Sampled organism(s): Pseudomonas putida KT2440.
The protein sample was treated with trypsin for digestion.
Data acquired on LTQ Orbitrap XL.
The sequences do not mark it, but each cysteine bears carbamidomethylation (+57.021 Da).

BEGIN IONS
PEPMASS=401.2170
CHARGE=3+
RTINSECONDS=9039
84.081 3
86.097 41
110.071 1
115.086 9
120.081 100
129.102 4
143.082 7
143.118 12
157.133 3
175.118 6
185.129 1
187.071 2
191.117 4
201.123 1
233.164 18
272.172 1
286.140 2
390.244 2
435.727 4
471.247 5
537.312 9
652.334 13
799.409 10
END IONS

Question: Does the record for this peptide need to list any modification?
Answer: No modification to report.

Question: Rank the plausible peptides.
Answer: FLAAFDFSRK
Probability correct: 99%

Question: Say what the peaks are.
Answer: 390.24 = y3 +SRK | 537.31 = y4 +F | 652.33 = y5 +D | 799.41 = y6 +F | 435.73 = y7(2+) +A | 471.25 = y8(2+) +A | 129.10 = y1-18 | 233.16 = a2 | 115.09 = internal AA-28 | 143.08 = internal AA | 157.13 = internal LA-28 | 185.13 = internal LA | 84.08 = immonium K-17 | 86.10 = immonium L/I | 120.08 = immonium F